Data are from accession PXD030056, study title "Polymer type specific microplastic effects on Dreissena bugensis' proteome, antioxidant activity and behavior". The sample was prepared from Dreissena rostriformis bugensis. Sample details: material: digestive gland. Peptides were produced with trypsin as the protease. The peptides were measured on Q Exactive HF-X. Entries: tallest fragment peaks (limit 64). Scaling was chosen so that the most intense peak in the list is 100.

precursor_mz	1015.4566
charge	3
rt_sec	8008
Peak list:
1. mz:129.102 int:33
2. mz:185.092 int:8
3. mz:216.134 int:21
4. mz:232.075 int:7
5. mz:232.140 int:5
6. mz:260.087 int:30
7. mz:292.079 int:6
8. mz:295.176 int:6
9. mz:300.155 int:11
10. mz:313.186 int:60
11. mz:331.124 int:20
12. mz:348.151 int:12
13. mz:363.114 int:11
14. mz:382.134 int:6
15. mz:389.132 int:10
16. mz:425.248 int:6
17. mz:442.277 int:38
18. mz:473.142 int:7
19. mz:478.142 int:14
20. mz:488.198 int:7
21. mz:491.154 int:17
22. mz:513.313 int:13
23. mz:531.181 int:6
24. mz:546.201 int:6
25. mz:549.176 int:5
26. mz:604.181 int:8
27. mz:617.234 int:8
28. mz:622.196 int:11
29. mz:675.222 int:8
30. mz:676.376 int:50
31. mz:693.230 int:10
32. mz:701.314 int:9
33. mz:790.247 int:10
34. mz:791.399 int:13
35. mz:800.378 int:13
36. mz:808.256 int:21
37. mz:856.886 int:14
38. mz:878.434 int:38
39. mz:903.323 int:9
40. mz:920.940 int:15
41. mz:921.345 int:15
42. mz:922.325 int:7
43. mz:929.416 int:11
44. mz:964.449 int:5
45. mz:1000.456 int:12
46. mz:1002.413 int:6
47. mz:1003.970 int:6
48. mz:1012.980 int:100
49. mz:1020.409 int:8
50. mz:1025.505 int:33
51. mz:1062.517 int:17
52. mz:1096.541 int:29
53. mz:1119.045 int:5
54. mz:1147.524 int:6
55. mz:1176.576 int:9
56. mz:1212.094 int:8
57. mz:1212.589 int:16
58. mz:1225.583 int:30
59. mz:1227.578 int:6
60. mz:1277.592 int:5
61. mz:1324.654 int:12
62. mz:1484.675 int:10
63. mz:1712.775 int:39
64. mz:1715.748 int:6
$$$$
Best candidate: SGDAC[Carbamidomethyl]MADLVPSKPMC[Carbamidomethyl]VEAFSDYAPLGR (99%)
Monoisotopic mass: 3043.3548 Da; Backbone bonds with an ion: 22 of 27; Protein match: Elongation factor 1-alpha (DPMN_070061, A0A9D3Z4Q3); Protein positions: 396-423; Precursor neutral mass: 3043.348 Da; Order not shown by the fragments: S1-D3, P14-M15, P25-L26, G27-R28
Ion assignments:
- y18^2, 1012.980
- internal-PSK, 313.186
- y6, 676.376
- y15, 1712.775
- y8, 878.434
- y4, 442.277
- y9, 1025.505
- b3, 260.087
- y11, 1225.583
- y10, 1096.541
- b8, 808.256
- internal-SK, 216.134
- b4, 331.124
- b5, 491.154
- y19^2, 1062.517
- y22^2+i, 1212.589
- y16^2, 920.940
- b9, 921.345
- internal-DAC[Carbamidomethyl]M, 478.142
- y15^2, 856.886
- y7, 791.399
- y5, 513.313
- y12, 1324.654
- b6, 622.196
- internal-ADL, 300.155
- internal-AC[Carbamidomethyl]M, 363.114
- b7, 693.230
- b8-H2O, 790.247
- internal-PMC[Carbamidomethyl], 389.132
- y13, 1484.675
- internal-PSKPMC[Carbamidomethyl], 701.314
- y21^2, 1176.576
- b9-H2O, 903.323
- y22^2, 1212.094
- b10, 1020.409
- b6-H2O, 604.181
- internal-PS, 185.092
- b7-H2O, 675.222
- b5-H2O, 473.142
- internal-AC[Carbamidomethyl], 232.075
- internal-PMC[Carbamidomethyl]V, 488.198
- y18-H2O^2, 1003.970
- internal-PSK-H2O, 295.176
- internal-C[Carbamidomethyl]M, 292.079
- y4-NH3, 425.248
- b10-H2O, 1002.413
- y23^2, 1277.592
- y2, 232.140
- y20^2, 1119.045
- y17^2, 964.449